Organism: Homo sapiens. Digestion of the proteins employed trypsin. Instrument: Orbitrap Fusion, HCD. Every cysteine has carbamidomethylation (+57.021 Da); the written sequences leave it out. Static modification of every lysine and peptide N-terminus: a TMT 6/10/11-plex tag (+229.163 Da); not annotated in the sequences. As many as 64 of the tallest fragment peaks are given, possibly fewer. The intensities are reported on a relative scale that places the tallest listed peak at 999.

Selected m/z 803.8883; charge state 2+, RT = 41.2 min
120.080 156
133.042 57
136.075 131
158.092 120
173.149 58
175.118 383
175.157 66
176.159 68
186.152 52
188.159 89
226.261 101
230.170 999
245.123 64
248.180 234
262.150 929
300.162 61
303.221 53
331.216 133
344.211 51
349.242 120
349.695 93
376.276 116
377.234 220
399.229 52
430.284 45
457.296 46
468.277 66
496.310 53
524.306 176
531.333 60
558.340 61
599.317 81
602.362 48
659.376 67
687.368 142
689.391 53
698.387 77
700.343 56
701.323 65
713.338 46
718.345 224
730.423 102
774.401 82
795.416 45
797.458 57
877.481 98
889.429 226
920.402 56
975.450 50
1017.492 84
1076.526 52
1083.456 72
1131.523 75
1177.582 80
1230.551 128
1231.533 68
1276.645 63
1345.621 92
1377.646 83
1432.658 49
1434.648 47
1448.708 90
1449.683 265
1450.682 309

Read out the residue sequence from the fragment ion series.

The precursor is at m/z 803.8883, its charge is 2+, and its neutral mass is 1605.762 Da.

y series, reading in from the C-terminus, initial value water plus a proton (19.018):
y1 175.118: +156.100 = R
y2 262.150: +87.032 = S
y ion 718.345: +456.195 = a gap that this step does not resolve
y ion 920.402: +202.057 = a mass that would fit D + S
y ion 1083.456: +163.054 = Y
Going from the last y ion to the whole peptide (MH+): 523.31 = perhaps F + F, after taking off the terminal +229.16

b-ion ladder, read starting at the N-terminus, from a single proton (1.007):
b1 377.234: +376.227 = F with the terminal +229.16
b2 524.306: +147.072 = F
b3 687.368: +163.062 = Y
b4 774.401: +87.033 = S
b5 889.429: +115.028 = D
b6 1017.492: +128.063 = Q
b7 1131.523: +114.031 = N
b9 1345.621: +214.098 = a mass that would fit D + V
b10 1432.658: +87.037 = S
MH+ - H2O - last b ion: 156.10 = R

Reading, N- to C-terminus: FFYSDQN<214.098>SR (unresolved stretches are given as masses).

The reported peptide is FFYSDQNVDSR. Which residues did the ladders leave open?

VD weighs 214.095, for the gap of 214.098.
Total: 1605.763 Da calculated, 1605.762 Da from the precursor.

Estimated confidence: high, 99%
Assigned peaks:
- y1+, 175.118
- y2+, 262.150
- y6+, 718.345
- y8+, 920.402
- y9+, 1083.456
- y10+, 1230.551
- b1+, 377.234
- b2+, 524.306
- b3+, 687.368
- b4+, 774.401
- b5+, 889.429
- b6+, 1017.492
- b7+, 1131.523
- b9+, 1345.621
- b10+, 1432.658
- y1-NH3+, 158.092
- y2-NH3+, 245.123
- y6-H2O+, 700.343
- y6-NH3+, 701.323
- a1+, 349.242
- a2+, 496.310
- a3+, 659.376
- imm(F), 120.080
- imm(Y), 136.075
- tag ion, 230.170